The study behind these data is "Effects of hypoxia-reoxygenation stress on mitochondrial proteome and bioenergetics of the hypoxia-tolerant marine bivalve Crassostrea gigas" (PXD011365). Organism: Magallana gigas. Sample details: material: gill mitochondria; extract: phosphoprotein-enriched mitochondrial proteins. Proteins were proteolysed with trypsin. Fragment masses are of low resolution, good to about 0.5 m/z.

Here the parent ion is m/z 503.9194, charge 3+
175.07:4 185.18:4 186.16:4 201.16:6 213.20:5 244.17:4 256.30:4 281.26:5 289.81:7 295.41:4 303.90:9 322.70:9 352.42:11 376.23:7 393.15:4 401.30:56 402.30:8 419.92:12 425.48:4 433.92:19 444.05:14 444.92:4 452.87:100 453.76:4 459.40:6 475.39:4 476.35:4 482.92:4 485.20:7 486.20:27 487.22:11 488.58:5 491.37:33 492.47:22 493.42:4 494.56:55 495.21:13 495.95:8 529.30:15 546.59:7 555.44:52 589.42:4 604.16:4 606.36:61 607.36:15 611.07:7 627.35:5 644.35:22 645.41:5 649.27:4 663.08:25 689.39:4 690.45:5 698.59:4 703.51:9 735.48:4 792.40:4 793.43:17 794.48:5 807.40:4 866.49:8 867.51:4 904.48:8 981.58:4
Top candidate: NAGHILPYDQPER
Estimated confidence: very strong, 99%
Chemical formula: C66H100N20O21 | Monoisotopic mass: 1508.7372 Da | Error: -0.5 ppm | Cleavages seen: 8 of 12 | Observed mass: 1508.736 Da | Stretches of unproven order: G3-L6, P11-E12
Explained peaks: 452.87 [y7²⁺], 606.36 [b6], 401.30 [y3], 555.44 [b10²⁺], 491.37 [b9²⁺], 663.08 [y11²⁺], 644.35 [y5], 433.92 [b8²⁺], 607.36 [b6 13C], 529.30 [y4], 352.42 [b7²⁺], 322.70 [y5²⁺], 703.51 [b7], 303.90 [b6²⁺], 866.49 [b8], 904.48 [y7], 402.30 [y3 13C], 201.16 [y3²⁺], 627.35 [y5-NH3], 645.41 [y5 13C], 698.59 [y12²⁺], 807.40 [y6], 867.51 [b8 13C], 175.07 [y1], 186.16 [b2], 981.58 [b9]